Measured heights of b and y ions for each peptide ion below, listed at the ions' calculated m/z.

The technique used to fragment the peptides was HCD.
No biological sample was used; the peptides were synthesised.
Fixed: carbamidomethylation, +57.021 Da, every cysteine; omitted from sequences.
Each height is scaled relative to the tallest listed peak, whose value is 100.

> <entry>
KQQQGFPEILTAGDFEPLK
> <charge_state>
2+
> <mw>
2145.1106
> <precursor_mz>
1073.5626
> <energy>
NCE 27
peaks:
(1429.757 : 100) [y13]
(357.250 : 66) [y3]
(717.368 : 44) [b6]
(1789.875 : 31) [b16]
(1090.578 : 28) [y10]
(1633.847 : 27) [y15]
(633.361 : 26) [y5]
(977.494 : 21) [y9]
(1513.765 : 20) [b14]
(1009.515 : 18) [y18^2]
(1169.631 : 18) [b10]
(1056.547 : 17) [b9]
(805.409 : 14) [y7]
(876.446 : 13) [y8]
(1576.826 : 7) [y14]
(1000.510 : 7) [b18^2]
(943.463 : 7) [b8]
(385.219 : 7) [b3]
(945.486 : 6) [y17^2]
(1203.662 : 6) [y11]
(1761.906 : 6) [y16]
(513.278 : 6) [b4]
(486.292 : 5) [y4]
$$$$

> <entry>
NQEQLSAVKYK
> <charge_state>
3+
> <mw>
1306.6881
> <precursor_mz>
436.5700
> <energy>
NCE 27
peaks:
(695.409 : 100) [y6]
(348.208 : 80) [y6^2]
(533.301 : 65) [y9^2]
(608.377 : 61) [y5]
(468.779 : 56) [y8^2]
(404.750 : 50) [y7^2]
(537.340 : 49) [y4]
(243.109 : 48) [b2]
(310.176 : 40) [y2]
(808.493 : 39) [y7]
(438.271 : 37) [y3]
(500.210 : 31) [b4]
(147.113 : 27) [y1]
(304.692 : 23) [y5^2]
(372.151 : 16) [b3]
(597.330 : 11) [y10^2]
(613.294 : 10) [b5]
(269.173 : 8) [y4^2]
(936.551 : 3) [y8]
(870.432 : 3) [b8]
$$$$

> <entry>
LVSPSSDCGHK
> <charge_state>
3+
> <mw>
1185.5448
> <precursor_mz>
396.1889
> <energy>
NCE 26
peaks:
(487.703 : 100) [y9^2]
(444.187 : 96) [y8^2]
(790.315 : 41) [y7]
(213.160 : 23) [b2]
(703.283 : 16) [y6]
(147.113 : 10) [y1]
(616.251 : 9) [y5]
(501.224 : 9) [y4]
(887.368 : 7) [y8]
(300.192 : 3) [b3]
(251.116 : 3) [y4^2]
$$$$

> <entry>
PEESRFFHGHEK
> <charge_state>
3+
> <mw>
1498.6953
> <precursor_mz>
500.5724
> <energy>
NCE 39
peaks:
(701.829 : 100) [y11^2]
(470.236 : 61) [y4]
(637.307 : 56) [y10^2]
(147.113 : 51) [y1]
(276.155 : 45) [y2]
(227.103 : 43) [b2]
(599.278 : 41) [b5]
(413.214 : 39) [y3]
(572.786 : 39) [y9^2]
(1087.496 : 31) [b9]
(607.295 : 27) [y5]
(544.251 : 24) [b9^2]
(893.415 : 19) [b7]
(1030.474 : 17) [b8]
(356.145 : 13) [b3]
(300.143 : 12) [b5^2]
(515.741 : 12) [b8^2]
(304.151 : 11) [y5^2]
(754.363 : 9) [y6]
(901.432 : 9) [y7]
(746.347 : 8) [b6]
(612.781 : 7) [b10^2]
(677.302 : 6) [b11^2]
(373.677 : 4) [b6^2]
(447.211 : 3) [b7^2]
(451.219 : 3) [y7^2]
$$$$

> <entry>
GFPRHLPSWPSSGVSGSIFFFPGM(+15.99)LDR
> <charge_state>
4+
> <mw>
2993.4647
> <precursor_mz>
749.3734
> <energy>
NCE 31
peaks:
(704.340 : 100) [y6]
(352.673 : 54) [y6^2]
(868.929 : 37) [b17^2]
(851.408 : 32) [y7]
(999.005 : 28) [b19^2]
(925.471 : 28) [b18^2]
(998.476 : 26) [y8]
(753.386 : 26) [b14^2]
(175.119 : 25) [y1]
(708.394 : 21) [b6]
(1072.539 : 17) [b20^2]
(426.208 : 16) [y7^2]
(1078.558 : 16) [b9]
(703.852 : 15) [b13^2]
(825.413 : 14) [b16^2]
(607.287 : 12) [y5]
(1145.545 : 10) [y9]
(892.479 : 8) [b8]
(745.361 : 7) [y13^2]
(796.902 : 7) [b15^2]
(846.414 : 6) [y23^3]
(539.783 : 6) [b9^2]
(199.108 : 5) [b5^3]
(902.449 : 5) [b25^3]
(675.341 : 5) [b12^2]
(403.227 : 4) [b7^2]
(403.230 : 4) [y3]
(588.309 : 4) [b10^2]
(290.146 : 4) [y2]
(666.339 : 3) [b19^3]
(595.310 : 3) [b5]
(550.265 : 3) [y4]
(631.825 : 3) [b11^2]
(205.097 : 3) [b2]
$$$$

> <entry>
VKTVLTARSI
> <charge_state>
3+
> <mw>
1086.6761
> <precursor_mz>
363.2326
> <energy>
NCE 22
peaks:
(547.320 : 100) [y5]
(357.231 : 81) [b7^2]
(446.272 : 53) [y4]
(428.287 : 19) [b4]
(274.164 : 16) [y5^2]
(494.811 : 11) [y9^2]
(375.235 : 10) [y3]
(541.371 : 7) [b5]
(321.713 : 5) [b6^2]
(660.404 : 4) [y6]
(329.218 : 4) [b3]
(228.171 : 3) [b2]
(271.189 : 3) [b5^2]
(330.706 : 3) [y6^2]
(478.798 : 2) [b9^2]
(132.102 : 1) [y1]
(223.640 : 1) [y4^2]
(219.134 : 1) [y2]
(860.520 : 1) [y8]
(759.472 : 1) [y7]
(214.647 : 1) [b4^2]
(435.282 : 1) [b8^2]
$$$$

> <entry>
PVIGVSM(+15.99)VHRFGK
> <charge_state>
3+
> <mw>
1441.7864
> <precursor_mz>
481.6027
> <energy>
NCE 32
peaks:
(623.840 : 100) [y11^2]
(197.128 : 61) [b2]
(567.298 : 56) [y10^2]
(673.374 : 29) [y12^2]
(644.363 : 20) [y5]
(147.113 : 19) [y1]
(489.253 : 19) [y8^2]
(507.304 : 15) [y4]
(538.787 : 11) [y9^2]
(351.203 : 9) [y3]
(743.431 : 8) [y6]
(310.213 : 6) [b3]
(204.134 : 6) [y2]
(977.499 : 5) [y8]
(254.156 : 4) [y4^2]
(445.737 : 3) [y7^2]
$$$$

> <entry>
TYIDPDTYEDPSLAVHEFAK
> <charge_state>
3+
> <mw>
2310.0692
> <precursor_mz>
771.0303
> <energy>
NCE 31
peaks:
(265.118 : 100) [b2]
(1098.594 : 70) [y10]
(909.931 : 40) [y16^2]
(631.320 : 29) [y5]
(1213.621 : 21) [y11]
(801.425 : 20) [y7]
(549.801 : 18) [y10^2]
(1342.664 : 16) [y12]
(730.388 : 14) [y6]
(494.261 : 11) [y4]
(607.314 : 11) [y11^2]
(365.218 : 10) [y3]
(493.229 : 10) [b4]
(803.891 : 9) [y14^2]
(967.444 : 9) [y17^2]
(1505.727 : 8) [y13]
(1001.541 : 8) [y9]
(378.202 : 7) [b3]
(914.509 : 6) [y8]
(218.150 : 5) [y2]
(753.367 : 5) [y13^2]
(147.113 : 5) [y1]
(1023.986 : 4) [y18^2]
(861.404 : 4) [y15^2]
(671.836 : 4) [y12^2]
(705.309 : 3) [b6]
(806.357 : 3) [b7]
(1606.775 : 3) [y14]
(316.164 : 2) [y5^2]
(1721.802 : 2) [y15]
(457.758 : 1) [y8^2]
(183.113 : 1) [y3^2]
(401.216 : 1) [y7^2]
(365.698 : 1) [y6^2]
(501.274 : 1) [y9^2]
(590.282 : 1) [b5]
(969.420 : 1) [b8]
$$$$

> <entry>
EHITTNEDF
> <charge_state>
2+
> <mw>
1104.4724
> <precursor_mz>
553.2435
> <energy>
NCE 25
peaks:
(166.086 : 100) [y1]
(940.401 : 50) [b8]
(825.374 : 28) [b7]
(281.113 : 22) [y2]
(380.193 : 14) [b3]
(696.331 : 12) [b6]
$$$$